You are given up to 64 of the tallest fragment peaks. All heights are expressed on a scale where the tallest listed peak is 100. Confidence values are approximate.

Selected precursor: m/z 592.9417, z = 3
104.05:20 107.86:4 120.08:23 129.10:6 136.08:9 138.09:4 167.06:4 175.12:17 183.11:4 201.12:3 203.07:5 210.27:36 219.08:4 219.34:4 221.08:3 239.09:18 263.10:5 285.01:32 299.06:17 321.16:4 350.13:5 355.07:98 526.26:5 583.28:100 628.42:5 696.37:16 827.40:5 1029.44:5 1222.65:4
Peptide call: IDSFDAVSDMIGSTYR (confidence 85%) / something unlisted (confidence 15%)
Modifications: none
Chemical formula: C76H117N19O28S
Calculated monoisotopic mass: 1775.8036 Da
Matched intensity: 47%
Bond coverage: 5 of 15
Measured neutral mass: 1775.803 Da
Residues the ladder does not order: I1-D9, S13-Y15
Annotation: 175.12 [y1], 526.26 [y4], 583.28 [y5], 696.37 [y6], 827.40 [y7], 321.16 [y2-NH3], 201.12 [a2], 203.07 [internal DS], 263.10 [internal FD], 350.13 [internal DSF], 104.05 [imm(M)], 120.08 [imm(F)], 136.08 [imm(Y)]

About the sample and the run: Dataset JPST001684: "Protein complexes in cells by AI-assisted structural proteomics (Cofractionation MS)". Sample organism: Bacillus subtilis subsp. subtilis str. 168. Conditions of this sample: strain: 168. Proteins were subjected to digestion with trypsin. Data were collected on Q Exactive.